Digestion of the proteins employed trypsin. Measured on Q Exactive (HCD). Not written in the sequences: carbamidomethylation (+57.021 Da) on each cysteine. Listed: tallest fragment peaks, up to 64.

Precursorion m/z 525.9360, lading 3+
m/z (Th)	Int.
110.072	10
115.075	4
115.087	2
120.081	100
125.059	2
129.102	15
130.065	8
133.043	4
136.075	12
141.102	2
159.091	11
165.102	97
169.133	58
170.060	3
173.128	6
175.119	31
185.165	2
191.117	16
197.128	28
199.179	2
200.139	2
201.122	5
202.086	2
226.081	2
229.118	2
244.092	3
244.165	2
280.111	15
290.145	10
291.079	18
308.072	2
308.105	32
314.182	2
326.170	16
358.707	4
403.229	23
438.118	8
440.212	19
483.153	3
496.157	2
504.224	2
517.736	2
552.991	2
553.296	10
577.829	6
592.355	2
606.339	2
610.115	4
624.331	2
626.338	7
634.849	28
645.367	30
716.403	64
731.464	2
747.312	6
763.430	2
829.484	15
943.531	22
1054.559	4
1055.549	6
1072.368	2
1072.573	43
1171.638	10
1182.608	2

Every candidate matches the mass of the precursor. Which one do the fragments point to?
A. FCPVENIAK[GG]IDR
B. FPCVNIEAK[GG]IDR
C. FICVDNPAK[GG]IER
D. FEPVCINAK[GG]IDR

A, FCPVENIAK[GG]IDR.

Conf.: very high
Marked peaks: immonium F at 120.081; y(5) at 716.403; internal PV-CO at 169.133; y(8) at 1072.573; b(2) at 308.105; y(1) at 175.119; y(4) at 645.367; y(10)^2+ at 634.849; internal PV at 197.128; y(3) at 403.229; y(7) at 943.531; internal PVEN at 440.212; internal PVE at 326.170; y(6) at 829.484; a(2) at 280.111; y(9) at 1171.638; y(2) at 290.145; internal PVENI at 553.296; y(10)-NH3^2+ at 626.338; b(6) at 747.312; y(8)-NH3 at 1055.549; internal VE-CO at 201.122; immonium C(cam) at 133.043; y(5)^2+ at 358.707; y(8)-H2O at 1054.559; internal EN at 244.092; y(4)-H2O^2+ at 314.182; internal VE at 229.118; b(4) at 504.224; internal PVENIA at 624.331; internal EN-H2O at 226.081